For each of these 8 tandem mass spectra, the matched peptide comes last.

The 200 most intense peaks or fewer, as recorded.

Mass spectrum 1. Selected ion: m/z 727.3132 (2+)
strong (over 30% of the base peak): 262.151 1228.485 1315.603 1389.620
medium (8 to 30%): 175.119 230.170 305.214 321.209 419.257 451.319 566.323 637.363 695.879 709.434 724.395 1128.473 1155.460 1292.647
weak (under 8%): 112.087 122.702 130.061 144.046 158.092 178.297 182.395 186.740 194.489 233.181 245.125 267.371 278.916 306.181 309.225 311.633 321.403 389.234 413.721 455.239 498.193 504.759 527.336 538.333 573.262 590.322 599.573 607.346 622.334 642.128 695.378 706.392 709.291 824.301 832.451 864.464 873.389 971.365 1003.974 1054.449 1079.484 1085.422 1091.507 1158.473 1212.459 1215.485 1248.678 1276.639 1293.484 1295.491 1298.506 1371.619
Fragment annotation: y1 +R (175.12) | y2 +S (262.15) | b1 +[+304.2071]-N (419.26) | b2 +F (566.32) | b3 +A (637.36) | b4 +S (724.40) | b5 +C[+45.9877] (873.39) | y1-17 (158.09) | y2-17 (245.13) | y8-64 (824.30) | y9-64 (971.37) | b8-64 (1128.47) | a2 (538.33) | immonium R-17 (112.09) | cleaved tag (305.21)
Best match: [+304.2071]-NFASC[+45.9877]M[+15.9949]GDSR
Certainty: high, 90%

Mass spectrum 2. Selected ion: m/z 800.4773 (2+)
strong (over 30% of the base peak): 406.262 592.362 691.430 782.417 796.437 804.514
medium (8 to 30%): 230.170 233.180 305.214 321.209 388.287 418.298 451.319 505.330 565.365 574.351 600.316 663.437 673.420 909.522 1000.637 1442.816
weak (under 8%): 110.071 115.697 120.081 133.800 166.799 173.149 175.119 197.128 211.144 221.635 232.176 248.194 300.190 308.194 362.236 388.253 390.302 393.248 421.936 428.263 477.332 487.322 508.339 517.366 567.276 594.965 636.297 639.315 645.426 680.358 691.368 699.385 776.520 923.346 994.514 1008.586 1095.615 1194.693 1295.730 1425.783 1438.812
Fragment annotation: y1 +K[+304.2071] (451.32) | y2 +C[+45.9877] (600.32) | y3 +V (699.39) | y4 +P (796.44) | y5 +L (909.52) | y6 +V (1008.59) | y7 +S (1095.62) | y8 +V (1194.69) | b1 +[+304.2071]-T (406.26) | b2 +V (505.33) | b3 +S (592.36) | b4 +V (691.43) | b5 +L (804.51) | b7 +PV (1000.64) | b2-18 (487.32) | b3-18 (574.35) | b4-18 (673.42) | a2 (477.33) | a4 (663.44) | a5 (776.52) | internal PV (197.13) | internal LP (211.14) | internal SVL (300.19) | cleaved tag (305.21)
Best match: [+304.2071]-TVSVLPVC[+45.9877]K[+304.2071]
Certainty: high, 90%

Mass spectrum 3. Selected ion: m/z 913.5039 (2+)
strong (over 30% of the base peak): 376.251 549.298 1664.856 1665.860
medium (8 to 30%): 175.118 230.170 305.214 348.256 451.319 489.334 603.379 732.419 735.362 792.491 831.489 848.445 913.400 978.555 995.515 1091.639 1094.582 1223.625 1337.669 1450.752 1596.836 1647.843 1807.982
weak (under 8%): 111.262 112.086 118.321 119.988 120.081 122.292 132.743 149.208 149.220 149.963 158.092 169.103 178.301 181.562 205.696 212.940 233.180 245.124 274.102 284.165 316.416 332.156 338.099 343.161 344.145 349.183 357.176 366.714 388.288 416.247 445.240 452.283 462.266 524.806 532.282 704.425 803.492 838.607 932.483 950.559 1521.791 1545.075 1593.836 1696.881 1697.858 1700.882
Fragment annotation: y1 +R (175.12) | y3 +SS (349.18) | y4 +L (462.27) | y5 +S (549.30) | y7 +GE (735.36) | y8 +I (848.45) | y9 +F (995.52) | y10 +V (1094.58) | y11 +E (1223.63) | y12 +N (1337.67) | y13 +L (1450.75) | b1 +(tmtpro)-A (376.25) | b2 +L (489.33) | b3 +N (603.38) | b4 +E (732.42) | b5 +V (831.49) | b6 +F (978.56) | b7 +I (1091.64) | y1-17 (158.09) | y2-17 (245.12) | y3-17 (332.16) | y4-17 (445.24) | a1 (348.26) | a4 (704.43) | a5 (803.49) | a6 (950.56) | internal GES (274.10) | internal NEV (343.16) | internal LNE (357.18) | immonium R-17 (112.09) | immonium F (120.08) | cleaved tag (305.21)
Best match: (tmtpro)-ALNEVFIGESLSSR
Certainty: very high, 99%
Error: +1.4 ppm; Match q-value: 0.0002

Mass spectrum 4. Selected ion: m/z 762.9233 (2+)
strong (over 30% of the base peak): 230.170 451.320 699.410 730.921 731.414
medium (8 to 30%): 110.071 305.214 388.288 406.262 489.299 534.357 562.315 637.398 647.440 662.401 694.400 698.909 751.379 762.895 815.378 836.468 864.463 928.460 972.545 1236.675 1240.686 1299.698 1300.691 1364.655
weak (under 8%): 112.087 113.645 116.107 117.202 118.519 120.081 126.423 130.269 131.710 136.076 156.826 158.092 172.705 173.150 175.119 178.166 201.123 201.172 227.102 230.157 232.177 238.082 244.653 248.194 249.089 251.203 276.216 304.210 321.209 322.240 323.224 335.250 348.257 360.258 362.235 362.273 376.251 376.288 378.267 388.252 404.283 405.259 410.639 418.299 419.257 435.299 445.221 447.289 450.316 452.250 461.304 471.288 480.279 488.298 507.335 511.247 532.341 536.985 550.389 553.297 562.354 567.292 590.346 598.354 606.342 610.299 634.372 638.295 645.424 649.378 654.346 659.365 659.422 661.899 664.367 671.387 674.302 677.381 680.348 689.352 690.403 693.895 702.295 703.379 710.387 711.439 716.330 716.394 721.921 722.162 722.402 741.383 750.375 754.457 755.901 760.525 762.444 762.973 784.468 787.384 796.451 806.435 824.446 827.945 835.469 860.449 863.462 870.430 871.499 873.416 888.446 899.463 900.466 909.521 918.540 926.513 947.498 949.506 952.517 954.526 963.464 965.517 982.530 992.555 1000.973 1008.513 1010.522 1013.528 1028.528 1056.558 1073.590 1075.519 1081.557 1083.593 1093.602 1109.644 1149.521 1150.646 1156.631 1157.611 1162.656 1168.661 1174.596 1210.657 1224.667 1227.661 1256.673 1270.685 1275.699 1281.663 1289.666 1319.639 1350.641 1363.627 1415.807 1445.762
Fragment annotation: y1 +K(tmtpro) (451.32) | y2 +W (637.40) | y3 +F (784.47) | y4 +S (871.50) | y5 +T (972.55) | y6 +T (1073.59) | b1 +(tmtpro)-M(ox) (452.25) | b2 +T (553.30) | b3 +T (654.35) | b4 +S (741.38) | b5 +F (888.45) | b2-64 (489.30) | b3-64 (590.35) | b4-64 (677.38) | b5-64 (824.45) | b5-18 (870.43) | b6-64 (1010.52) | a5 (860.45) | precursor-64(2+) (730.92) | immonium F (120.08) | cleaved tag (305.21)
Best match: (tmtpro)-M(ox)TTSFWK(tmtpro)
Certainty: high, 90%
Error: +1.1 ppm; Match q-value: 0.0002

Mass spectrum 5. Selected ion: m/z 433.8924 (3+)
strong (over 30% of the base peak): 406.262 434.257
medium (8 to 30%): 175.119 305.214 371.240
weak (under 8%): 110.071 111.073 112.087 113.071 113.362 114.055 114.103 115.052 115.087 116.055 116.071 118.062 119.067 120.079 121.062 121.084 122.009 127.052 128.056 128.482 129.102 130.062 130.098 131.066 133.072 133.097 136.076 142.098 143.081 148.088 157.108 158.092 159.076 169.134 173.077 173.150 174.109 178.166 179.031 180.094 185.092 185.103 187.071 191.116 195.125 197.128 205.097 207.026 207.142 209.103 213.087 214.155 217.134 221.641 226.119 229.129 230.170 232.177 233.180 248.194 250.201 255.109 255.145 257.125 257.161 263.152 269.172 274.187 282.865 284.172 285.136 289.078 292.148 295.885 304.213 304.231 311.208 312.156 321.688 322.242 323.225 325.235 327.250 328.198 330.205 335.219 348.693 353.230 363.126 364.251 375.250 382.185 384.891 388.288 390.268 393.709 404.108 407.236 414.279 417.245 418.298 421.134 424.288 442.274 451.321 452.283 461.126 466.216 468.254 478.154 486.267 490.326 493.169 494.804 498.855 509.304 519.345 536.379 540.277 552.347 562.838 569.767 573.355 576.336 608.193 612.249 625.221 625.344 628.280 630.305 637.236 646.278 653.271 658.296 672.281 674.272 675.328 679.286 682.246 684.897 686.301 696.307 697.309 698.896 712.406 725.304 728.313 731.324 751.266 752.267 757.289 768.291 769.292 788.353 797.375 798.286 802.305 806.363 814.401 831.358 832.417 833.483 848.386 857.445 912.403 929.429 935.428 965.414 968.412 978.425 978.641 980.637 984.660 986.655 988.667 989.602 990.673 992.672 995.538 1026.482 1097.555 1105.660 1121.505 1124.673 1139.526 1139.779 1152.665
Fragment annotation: y1 +R (175.12) | y2 +V (274.19) | y3 +P (371.24) | y4 +D (486.27) | y5(2+) +R (321.69) | y7 +GC[+45.9877] (848.39) | b1 +[+304.2071]-F (452.28) | b2 +G (509.30) | b3 +C[+45.9877] (658.30) | b4 +R (814.40) | b5 +D (929.43) | b6 +P (1026.48) | y1-18 (157.11) | y1-17 (158.09) | y2-17 (257.16) | y3-18 (353.23) | y4-18 (468.25) | y5-17 (625.34) | y7-17 (831.36) | b4-17 (797.38) | b5-17 (912.40) | a1 (424.29) | a3 (630.31) | internal DPV (312.16) | internal GC[+45.9877]R (363.13) | internal C[+45.9877]RD (421.13) | internal GC[+45.9877]RD (478.15) | immonium R-17 (112.09) | immonium F (120.08) | cleaved tag (305.21) | immonium F iso1 (121.08)
Best match: [+304.2071]-FGC[+45.9877]RDPVR
Certainty: high, 90%

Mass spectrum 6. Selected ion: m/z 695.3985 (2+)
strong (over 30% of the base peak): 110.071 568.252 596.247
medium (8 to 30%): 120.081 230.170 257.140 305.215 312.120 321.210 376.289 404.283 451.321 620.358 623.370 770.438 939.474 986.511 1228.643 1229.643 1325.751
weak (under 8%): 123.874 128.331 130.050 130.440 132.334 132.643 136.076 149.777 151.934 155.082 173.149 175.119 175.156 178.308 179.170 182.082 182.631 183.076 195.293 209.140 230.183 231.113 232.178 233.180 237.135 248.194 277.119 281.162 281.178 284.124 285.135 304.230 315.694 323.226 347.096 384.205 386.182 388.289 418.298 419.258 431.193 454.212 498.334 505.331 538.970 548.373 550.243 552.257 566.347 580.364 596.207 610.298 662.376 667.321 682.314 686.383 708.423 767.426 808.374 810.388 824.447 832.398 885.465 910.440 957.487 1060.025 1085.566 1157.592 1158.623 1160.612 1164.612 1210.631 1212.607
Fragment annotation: y1 +K(tmtpro) (451.32) | y2 +D (566.35) | y3 +G (623.37) | y4 +F (770.44) | y5 +D (885.47) | y6 +T (986.51) | b1 +(tmtpro)-V (404.28) | b2 +T (505.33) | b3 +D (620.36) | b4 +F (767.43) | b5 +G (824.45) | b6 +D (939.47) | a1 (376.29) | immonium F (120.08) | cleaved tag (305.22)
Best match: (tmtpro)-VTDFGDK(tmtpro)
Certainty: very high, 99%
Error: +2.0 ppm; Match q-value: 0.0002

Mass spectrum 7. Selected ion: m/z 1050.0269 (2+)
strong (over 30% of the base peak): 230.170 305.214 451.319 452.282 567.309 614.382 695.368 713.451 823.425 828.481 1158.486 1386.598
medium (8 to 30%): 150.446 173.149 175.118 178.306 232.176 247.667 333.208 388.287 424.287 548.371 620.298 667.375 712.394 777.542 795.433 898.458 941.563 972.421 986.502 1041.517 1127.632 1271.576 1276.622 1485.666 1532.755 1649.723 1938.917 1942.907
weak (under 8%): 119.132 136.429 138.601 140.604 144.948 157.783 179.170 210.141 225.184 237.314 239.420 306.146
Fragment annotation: y1 +K[+304.2071] (451.32) | y2 +Y (614.38) | y3 +V (713.45) | y4 +D (828.48) | y5 +L (941.56) | y7 +GE (1127.63) | y8 +C[+45.9877] (1276.62) | b1 +[+304.2071]-F (452.28) | b2 +D (567.31) | b3 +Q (695.37) | b4 +Q (823.43) | b5 +C[+45.9877] (972.42) | b7 +GE (1158.49) | b8 +L (1271.58) | b9 +D (1386.60) | b10 +V (1485.67) | a1 (424.29) | a3 (667.38) | a4 (795.43) | precursor-17(2+) (1041.52) | cleaved tag (305.21)
Best match: [+304.2071]-FDQQC[+45.9877]GELDVYK[+304.2071]
Certainty: high, 90%

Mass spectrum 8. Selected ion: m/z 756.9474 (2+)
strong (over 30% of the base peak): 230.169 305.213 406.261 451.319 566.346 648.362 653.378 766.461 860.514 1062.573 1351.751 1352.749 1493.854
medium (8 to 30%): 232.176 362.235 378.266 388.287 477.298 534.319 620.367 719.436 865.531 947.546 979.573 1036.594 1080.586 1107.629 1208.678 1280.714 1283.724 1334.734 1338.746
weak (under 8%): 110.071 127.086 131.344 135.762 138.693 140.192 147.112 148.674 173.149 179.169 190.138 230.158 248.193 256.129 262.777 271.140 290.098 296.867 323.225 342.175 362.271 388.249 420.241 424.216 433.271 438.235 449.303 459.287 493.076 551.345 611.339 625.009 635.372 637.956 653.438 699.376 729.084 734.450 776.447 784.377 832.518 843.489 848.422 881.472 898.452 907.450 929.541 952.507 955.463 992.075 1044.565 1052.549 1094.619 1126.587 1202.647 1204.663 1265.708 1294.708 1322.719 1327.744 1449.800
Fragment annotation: y1 +K(tmtpro) (451.32) | y2 +D (566.35) | y3 +S (653.38) | y4 +L (766.46) | y5 +V (865.53) | y5(2+) (433.27) | y6 +N (979.57) | y7 +G (1036.59) | y8 +A (1107.63) | b1 +(tmtpro)-T (406.26) | b2 +A (477.30) | b3 +G (534.32) | b4 +N (648.36) | b6 +VL (860.51) | b7 +S (947.55) | b8 +D (1062.57) | y3-18 (635.37) | b2-18 (459.29) | b6-17 (843.49) | b7-18 (929.54) | b8-18 (1044.57) | a1 (378.27) | a2 (449.30) | a4 (620.37) | a6 (832.52) | internal GNV (271.14) | internal AGNV (342.18) | cleaved tag (305.21)
Best match: (tmtpro)-TAGNVLSDK(tmtpro)
Certainty: very high, 99%
Error: -0.1 ppm; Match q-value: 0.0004

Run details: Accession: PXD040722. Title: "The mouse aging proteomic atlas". Species sampled: Mus musculus. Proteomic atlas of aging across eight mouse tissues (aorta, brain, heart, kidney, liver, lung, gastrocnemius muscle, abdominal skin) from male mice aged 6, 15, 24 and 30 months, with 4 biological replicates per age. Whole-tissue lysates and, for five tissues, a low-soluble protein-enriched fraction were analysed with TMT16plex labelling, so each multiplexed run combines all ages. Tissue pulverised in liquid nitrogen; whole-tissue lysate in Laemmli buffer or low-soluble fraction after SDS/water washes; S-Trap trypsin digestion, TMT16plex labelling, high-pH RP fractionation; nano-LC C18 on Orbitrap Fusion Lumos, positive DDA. Digest: trypsin. Instrument of acquisition: Orbitrap Fusion Lumos.